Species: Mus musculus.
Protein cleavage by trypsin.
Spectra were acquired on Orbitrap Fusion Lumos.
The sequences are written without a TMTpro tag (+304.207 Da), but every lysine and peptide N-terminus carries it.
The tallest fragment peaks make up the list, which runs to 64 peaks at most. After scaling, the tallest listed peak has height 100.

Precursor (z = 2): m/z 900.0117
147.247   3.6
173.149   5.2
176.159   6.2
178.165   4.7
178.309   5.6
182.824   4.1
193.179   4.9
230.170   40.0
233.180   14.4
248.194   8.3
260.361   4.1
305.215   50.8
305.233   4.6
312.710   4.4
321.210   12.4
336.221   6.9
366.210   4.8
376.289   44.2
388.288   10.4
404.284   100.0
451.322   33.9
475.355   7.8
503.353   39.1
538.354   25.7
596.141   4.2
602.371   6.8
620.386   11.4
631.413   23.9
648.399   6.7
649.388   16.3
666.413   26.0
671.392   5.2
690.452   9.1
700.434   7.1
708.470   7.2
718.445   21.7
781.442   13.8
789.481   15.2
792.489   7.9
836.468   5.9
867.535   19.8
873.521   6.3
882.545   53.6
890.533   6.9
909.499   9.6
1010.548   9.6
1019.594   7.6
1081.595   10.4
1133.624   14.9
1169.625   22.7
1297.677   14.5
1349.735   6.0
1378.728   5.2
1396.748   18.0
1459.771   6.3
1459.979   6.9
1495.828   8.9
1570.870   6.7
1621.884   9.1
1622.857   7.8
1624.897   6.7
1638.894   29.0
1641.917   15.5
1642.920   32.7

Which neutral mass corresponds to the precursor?
By the relation M = (m/z − 1.00728) × 2, M is 1798.009 Da.

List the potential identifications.
VVQSATQDQSK [very high]

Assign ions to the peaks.
intact tag = 305.215; a1 = 376.289; b1 = 404.284; y1 = 451.322; a2 = 475.355; b2 = 503.353; y2 = 538.354; b3 = 631.413; y3-18 = 648.399; y3-17 = 649.388; y3 = 666.413; a4 = 690.452; b4-18 = 700.434; b4 = 718.445; y4 = 781.442; b5 = 789.481; b6 = 890.533; y5 = 909.499; y6 = 1010.548; y7 = 1081.595; b8 = 1133.624; y10-17 = 1378.728

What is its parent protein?
RNA-binding protein 28 (Rbm28, Q8CGC6), residues 613 to 623.

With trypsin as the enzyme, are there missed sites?
None.

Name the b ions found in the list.
b1, b2, b3, b4, b5, b6 and b8.

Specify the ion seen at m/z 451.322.
You are looking at y1 at m/z 451.322, which corresponds to the last residue (K), charge 1+.